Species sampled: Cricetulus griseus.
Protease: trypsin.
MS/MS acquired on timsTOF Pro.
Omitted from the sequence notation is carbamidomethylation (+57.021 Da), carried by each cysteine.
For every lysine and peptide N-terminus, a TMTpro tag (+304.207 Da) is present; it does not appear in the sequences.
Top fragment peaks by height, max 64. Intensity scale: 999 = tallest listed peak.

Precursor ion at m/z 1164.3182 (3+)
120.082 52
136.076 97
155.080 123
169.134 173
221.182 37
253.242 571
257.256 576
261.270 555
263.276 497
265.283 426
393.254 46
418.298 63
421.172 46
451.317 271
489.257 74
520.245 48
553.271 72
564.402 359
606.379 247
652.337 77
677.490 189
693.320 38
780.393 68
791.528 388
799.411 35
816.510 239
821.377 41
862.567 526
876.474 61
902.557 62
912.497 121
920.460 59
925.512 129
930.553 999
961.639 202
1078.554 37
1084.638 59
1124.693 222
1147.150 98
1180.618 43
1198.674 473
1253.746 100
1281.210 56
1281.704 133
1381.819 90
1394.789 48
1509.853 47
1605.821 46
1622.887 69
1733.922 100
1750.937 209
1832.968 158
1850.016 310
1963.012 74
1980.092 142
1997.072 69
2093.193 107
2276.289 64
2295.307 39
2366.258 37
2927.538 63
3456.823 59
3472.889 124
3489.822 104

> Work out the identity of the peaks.
m/z 930.553: b(6)
m/z 862.567: y(5)
m/z 1198.674: b(9)
m/z 791.528: y(4)
m/z 564.402: y(2)
m/z 1850.016: b(15)
m/z 451.317: y(1)
m/z 606.379: b(3)
m/z 816.510: b(5)
m/z 1124.693: y(7)
m/z 1750.937: b(14)
m/z 961.639: y(6)
m/z 677.490: y(3)
m/z 1832.968: b(15)-NH3
m/z 1281.704: y(20)++ iso1
m/z 155.080: int(PG)
m/z 1733.922: b(14)-NH3
m/z 1253.746: y(8)
m/z 1147.150: y(17)++
m/z 136.076: imm Y
m/z 1381.819: y(9)
m/z 652.337: int(PVNNQV)
m/z 553.271: int(PVNNQ)
m/z 1622.887: b(13)
m/z 1997.072: b(16)
m/z 2276.289: y(17)-NH3
m/z 2927.538: b(24)
m/z 418.298: b(1)
m/z 902.557: a(6)
m/z 1084.638: b(8)
m/z 1281.210: y(20)++
m/z 120.082: imm F
m/z 1394.789: b(11)
m/z 421.172: int(QEY)

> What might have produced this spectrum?
ISTPLNPGNPVNNQVFIQEYVANLLK (confidence 99%)

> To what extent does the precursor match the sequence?
The calculated m/z is 1164.3233, so the error is -4.4 ppm.